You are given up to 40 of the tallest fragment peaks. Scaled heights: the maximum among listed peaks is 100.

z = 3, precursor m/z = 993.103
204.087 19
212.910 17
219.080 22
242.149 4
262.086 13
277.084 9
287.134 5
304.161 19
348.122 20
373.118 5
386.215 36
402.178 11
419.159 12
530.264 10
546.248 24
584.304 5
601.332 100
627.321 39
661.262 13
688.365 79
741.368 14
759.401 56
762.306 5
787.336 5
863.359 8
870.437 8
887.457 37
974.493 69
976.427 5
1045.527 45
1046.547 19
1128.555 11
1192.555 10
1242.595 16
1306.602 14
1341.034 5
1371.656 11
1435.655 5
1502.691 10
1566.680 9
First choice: AM[Oxidation]EAGGQTTFC[Carbamidomethyl]LQMENM[Oxidation]ASQASPSIER
Chance of being right: 99%
Could also be: none close
Mods: oxidation on M2, carbamidomethylation on C11 and oxidation on M17 | Theoretical neutral mass: 2976.2722 Da | Share of listed intensity explained: 73% | Bond coverage: 17 of 26 | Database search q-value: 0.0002 | Protein match: Uncharacterized protein (DPMN_108185, A0A9D4K8L4) | Protein's organism: Dreissena polymorpha | Residues whose order the peaks leave open: A1-M2, G5-Q7, F10-Q13, P23-I25, E26-R27
Identified fragments:
601.332,y5
688.365,y6
974.493,y9
759.401,y7
1045.527,y10
887.457,y8
219.080,b2
348.122,b3
304.161,y2
1306.602,y12
262.086,int NM[Oxidation]
661.262,b7
419.159,b4
402.178,int C[Carbamidomethyl]LQ
1371.656,y13-CH4SO
1192.555,y11
1502.691,y14-CH4SO
1566.680,y14
277.084,int M[Oxidation]E
863.359,b9
870.437,y8-NH3
584.304,y5-NH3
762.306,b8
287.134,y2-NH3
1435.655,y13
242.149,int LQ

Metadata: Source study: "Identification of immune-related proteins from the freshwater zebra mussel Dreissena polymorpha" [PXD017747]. Sample: Dreissena polymorpha. Hemolymph centrifuged into hemocytes (Tri-reagent extraction) and plasma (acetone precipitation); short SDS-PAGE migration, single band, trypsin digestion; nanoLC C18 90 min gradient, Q Exactive HF data-dependent Top20, spectral counting. Cleavage enzyme: trypsin. Analysis was carried out on Q Exactive HF.